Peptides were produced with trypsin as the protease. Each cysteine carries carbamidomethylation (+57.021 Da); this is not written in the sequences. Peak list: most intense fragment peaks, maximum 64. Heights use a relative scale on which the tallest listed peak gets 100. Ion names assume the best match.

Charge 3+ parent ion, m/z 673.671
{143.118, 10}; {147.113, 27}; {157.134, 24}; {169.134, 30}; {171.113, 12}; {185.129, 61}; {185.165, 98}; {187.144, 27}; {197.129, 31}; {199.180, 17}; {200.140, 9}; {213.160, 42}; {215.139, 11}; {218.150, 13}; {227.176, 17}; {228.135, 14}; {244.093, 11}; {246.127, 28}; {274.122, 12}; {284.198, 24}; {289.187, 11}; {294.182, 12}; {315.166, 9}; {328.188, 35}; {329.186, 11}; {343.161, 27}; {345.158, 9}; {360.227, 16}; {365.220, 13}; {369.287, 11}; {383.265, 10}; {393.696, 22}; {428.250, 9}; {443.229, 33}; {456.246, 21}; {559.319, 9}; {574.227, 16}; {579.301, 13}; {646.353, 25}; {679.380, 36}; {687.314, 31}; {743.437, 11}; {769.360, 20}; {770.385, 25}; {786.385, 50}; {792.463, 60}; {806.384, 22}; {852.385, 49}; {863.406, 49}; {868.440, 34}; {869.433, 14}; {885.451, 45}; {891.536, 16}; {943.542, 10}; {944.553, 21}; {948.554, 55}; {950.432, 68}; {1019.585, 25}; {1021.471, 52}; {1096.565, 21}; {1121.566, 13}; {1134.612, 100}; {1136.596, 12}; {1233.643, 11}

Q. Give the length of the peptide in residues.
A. The peptide is 20 residues long.

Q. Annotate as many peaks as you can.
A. y1 +K 147.113, y2 +A 218.150, y3 +A 289.187, y4 +A 360.227, y6 +AQ 559.319, y7 +S 646.353, y8 +C 806.384, y9 +G 863.406, y10 +S 950.432, y11 +A 1021.471, b2 +CI 274.122, b3 +A 345.158, b5 +ND 574.227, b6 +I 687.314, b7 +V 786.385, b8 +V 885.451, y2-H2O 200.140, y7-NH3++ 315.166, b7-NH3 769.360, a2 246.127, int(VIA) 284.198, int(DIV) 328.188, int(NDI) 343.161, int(VVIA) 383.265

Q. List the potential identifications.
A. CIANDIVVIASGCSAQAAAK, high

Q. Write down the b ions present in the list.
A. b2, b3, b5, b6, b7 and b8.